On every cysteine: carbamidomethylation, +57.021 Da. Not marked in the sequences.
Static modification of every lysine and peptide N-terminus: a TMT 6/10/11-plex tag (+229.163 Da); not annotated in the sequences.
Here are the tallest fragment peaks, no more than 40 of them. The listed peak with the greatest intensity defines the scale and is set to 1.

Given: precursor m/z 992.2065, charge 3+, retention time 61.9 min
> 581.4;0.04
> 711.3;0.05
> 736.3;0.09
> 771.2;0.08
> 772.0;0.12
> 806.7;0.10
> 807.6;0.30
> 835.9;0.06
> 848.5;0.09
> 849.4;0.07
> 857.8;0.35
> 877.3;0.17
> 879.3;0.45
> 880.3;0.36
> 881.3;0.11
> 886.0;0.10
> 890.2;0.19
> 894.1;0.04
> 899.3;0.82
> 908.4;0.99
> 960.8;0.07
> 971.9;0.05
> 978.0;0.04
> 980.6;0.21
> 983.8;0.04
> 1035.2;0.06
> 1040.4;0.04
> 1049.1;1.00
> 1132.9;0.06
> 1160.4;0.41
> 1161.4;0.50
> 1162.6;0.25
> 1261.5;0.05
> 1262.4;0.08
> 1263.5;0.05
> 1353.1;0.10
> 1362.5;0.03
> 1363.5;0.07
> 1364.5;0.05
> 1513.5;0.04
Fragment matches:
908.4 b15++
879.3 y8
1160.4 y11
857.8 b14++
806.7 b13++
736.3 b11++
848.5 b14-H2O++
771.2 b12++
1132.9 b20++
711.3 y6
Candidate peptides:
- ERPPTELSTTEAATTPALPAPTLQPR (confidence 90%)
Theoretical neutral mass: 2973.5974 Da | Error: +0.1 ppm | Matched intensity: 35% | Taxon: Mus musculus | Precursor neutral mass: 2973.598 Da

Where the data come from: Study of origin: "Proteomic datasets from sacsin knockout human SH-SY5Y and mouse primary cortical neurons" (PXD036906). Species: Mus musculus. Proteins were digested with trypsin. The fragmentation method was CID. Fragment m/z values are accurate only to about 0.5.